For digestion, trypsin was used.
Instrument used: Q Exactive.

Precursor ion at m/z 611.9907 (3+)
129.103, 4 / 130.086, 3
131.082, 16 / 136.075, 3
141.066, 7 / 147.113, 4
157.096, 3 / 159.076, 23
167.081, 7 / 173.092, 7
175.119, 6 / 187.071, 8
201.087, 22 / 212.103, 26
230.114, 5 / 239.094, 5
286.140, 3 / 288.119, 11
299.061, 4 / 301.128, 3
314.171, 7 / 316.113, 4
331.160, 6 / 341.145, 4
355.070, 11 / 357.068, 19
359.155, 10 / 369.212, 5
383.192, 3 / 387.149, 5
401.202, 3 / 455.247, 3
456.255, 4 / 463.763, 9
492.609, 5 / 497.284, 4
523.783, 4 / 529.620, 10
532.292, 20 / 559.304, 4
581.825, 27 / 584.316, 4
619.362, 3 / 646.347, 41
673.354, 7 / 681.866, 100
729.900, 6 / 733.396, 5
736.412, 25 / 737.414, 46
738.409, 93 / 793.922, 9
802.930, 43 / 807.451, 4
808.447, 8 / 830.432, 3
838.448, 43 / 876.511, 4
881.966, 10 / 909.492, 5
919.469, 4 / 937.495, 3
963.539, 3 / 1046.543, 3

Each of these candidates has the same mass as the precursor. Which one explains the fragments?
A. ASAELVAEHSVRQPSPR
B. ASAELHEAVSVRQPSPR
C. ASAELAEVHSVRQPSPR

Option C.

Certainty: 99%
Peak labels: 681.866 y12++ | 738.409 y13++ | 802.930 y14++ | 838.448 y15++ | 646.347 y11++ | 581.825 y10++ | 212.103 b3-H2O | 159.076 b2 | 201.087 internal AE | 532.292 y9++ | 131.082 a2 | 288.119 internal SAE | 359.155 b4 | 881.966 y16++ | 793.922 y14-H2O++ | 463.763 y8++ | 673.354 y12-NH3++ | 173.092 internal AE-CO | 314.171 internal AEL | 141.066 b2-H2O | 729.900 y13-NH3++ | 331.160 a4 | 175.119 y1 | 909.492 y8-NH3 | 230.114 b3 | 559.304 y15+++ | 456.255 y4 | 341.145 b4-H2O | 523.783 y9-NH3++ | 584.316 y5 | 455.247 y8-NH3++ | 830.432 b16++ | 1046.543 y9-NH3 | 401.202 internal SAEL